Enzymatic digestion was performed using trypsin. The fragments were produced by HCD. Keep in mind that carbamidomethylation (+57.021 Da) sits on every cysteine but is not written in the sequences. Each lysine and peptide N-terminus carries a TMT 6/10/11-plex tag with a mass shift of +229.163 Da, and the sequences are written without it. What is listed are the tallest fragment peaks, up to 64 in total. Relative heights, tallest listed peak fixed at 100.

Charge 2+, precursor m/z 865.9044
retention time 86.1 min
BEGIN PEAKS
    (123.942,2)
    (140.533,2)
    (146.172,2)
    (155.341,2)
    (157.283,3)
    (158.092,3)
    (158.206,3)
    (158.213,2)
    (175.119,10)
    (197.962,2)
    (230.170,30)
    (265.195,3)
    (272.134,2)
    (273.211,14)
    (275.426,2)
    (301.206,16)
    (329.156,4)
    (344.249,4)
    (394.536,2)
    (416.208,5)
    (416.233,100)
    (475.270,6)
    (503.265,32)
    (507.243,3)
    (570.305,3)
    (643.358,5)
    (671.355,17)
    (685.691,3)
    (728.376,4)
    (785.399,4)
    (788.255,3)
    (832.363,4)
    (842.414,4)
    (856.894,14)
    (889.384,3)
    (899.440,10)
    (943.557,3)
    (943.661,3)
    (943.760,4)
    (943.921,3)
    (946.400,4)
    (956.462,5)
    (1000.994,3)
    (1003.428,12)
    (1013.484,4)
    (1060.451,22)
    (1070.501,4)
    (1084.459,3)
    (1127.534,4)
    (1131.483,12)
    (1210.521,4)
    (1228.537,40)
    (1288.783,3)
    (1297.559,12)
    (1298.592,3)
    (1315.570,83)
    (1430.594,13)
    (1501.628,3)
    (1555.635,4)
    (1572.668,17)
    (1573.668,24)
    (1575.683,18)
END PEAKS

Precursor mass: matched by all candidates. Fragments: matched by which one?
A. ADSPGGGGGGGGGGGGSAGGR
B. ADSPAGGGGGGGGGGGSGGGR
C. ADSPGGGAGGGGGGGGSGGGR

Select B (ADSPAGGGGGGGGGGGSGGGR). How many b and y ions does each candidate match? 8 for A, 23 for B and 17 for C.

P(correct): 0.99
Labelled peaks: 416.233 = b2, 1315.570 = y19, 1228.537 = y18, 503.265 = b3, 230.170 = intact tag, 1060.451 = y16, 671.355 = b5, 301.206 = b1, 856.894 = p-18^2, 273.211 = a1, 1430.594 = y20, 1297.559 = y19-18, 1003.428 = y15, 1131.483 = y17, 175.119 = y1, 899.440 = b9, 475.270 = a3, 643.358 = a5, 956.462 = b10, 329.156 = y4-17, 728.376 = b6, 832.363 = y12, 842.414 = b8, 1070.501 = b12, 785.399 = b7, 1013.484 = b11, 946.400 = y14, 1210.521 = y18-18, 1127.534 = b13, 158.092 = y1-17, 1298.592 = b16, 889.384 = y13, 272.134 = y3-17